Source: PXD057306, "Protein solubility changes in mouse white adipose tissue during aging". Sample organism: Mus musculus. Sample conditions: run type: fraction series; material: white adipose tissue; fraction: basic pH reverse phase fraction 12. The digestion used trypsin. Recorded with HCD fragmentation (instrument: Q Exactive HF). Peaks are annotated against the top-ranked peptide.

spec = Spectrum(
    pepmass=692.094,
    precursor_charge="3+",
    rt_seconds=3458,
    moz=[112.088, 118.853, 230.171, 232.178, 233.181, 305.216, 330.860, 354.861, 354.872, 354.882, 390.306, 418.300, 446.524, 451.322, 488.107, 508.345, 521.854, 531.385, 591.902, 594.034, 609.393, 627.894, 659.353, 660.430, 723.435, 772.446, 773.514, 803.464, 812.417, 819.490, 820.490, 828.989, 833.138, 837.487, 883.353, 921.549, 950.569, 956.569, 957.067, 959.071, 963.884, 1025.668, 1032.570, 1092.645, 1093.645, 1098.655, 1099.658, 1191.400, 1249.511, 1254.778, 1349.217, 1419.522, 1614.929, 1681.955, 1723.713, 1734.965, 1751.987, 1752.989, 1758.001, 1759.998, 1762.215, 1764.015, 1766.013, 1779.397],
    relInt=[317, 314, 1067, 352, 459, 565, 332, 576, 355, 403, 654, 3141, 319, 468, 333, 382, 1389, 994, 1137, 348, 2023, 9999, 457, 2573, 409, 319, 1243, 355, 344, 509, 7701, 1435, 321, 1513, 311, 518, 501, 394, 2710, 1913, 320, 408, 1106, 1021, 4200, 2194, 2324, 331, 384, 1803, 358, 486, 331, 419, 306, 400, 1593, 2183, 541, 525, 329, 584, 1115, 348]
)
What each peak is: y1 (451.322), y2 (508.345), y3 (609.393), y4 (723.435), y5 (820.490), y7 (1032.570), y11++ (772.446), y12++ (828.989), b1 (418.300), b2 (531.385), b3 (660.430), b4 (773.514), b6++ (521.854), b8 (1254.778), b8++ (627.894), y5-NH3 (803.464), b6-NH3 (1025.668), a1 (390.306), R-NH3 immonium (112.088), intact tag (305.216)
Peptide call: [TMTpro]-ILELLRPDPNTGK[TMTpro]
Estimated confidence: secure, 99%
Formula: C81[13C]14H162N20[15N]4O26
Calculated monoisotopic mass: 2073.2443 Da
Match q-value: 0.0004
Species: Mus musculus
Precursor neutral mass: 2073.260 Da
Order not shown by the fragments: L5-R6, P7-D8